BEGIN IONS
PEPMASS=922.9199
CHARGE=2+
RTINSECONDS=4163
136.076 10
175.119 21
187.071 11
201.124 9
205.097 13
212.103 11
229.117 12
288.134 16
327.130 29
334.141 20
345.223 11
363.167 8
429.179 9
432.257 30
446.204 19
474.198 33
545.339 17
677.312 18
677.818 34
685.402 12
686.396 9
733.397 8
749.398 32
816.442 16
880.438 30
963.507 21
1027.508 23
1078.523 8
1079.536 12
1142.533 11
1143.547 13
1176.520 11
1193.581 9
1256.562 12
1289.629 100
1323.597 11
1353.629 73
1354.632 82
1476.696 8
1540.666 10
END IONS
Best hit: GTFGEPNDFMGM[+15.9949]ISAVR
Reliability: 80%
Close rivals: GTFGEPNDFM[+15.9949]GMISAVR (prob. 20%)
Localization is not certain.
From protein: Alpha-1,4 glucan phosphorylase (SMACR_09126, A0A8S8ZGG3)
Protein positions: 801-817
Measured neutral mass: 1843.825 Da
Fragment matches, taking the likeliest candidate: y1 at 175.119, b3-H2O at 288.134, int. PND at 327.130, int. FGE at 334.141, y3 at 345.223, b4 at 363.167, y4 at 432.257, b5-H2O at 474.198, y5 at 545.339, y12++ at 677.312, y7-CH4SO at 685.402, y7 at 749.398, y8-CH4SO at 816.442, y8 at 880.438, y9-CH4SO at 963.507, y9 at 1027.508, y10 at 1142.533, y12-CH4SO at 1289.629, y12 at 1353.629, y12 isotope at 1354.632

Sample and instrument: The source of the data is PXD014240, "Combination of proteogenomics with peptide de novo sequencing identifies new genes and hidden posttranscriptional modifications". The sample was sourced from Sordaria macrospora. The enzyme used for digestion was trypsin.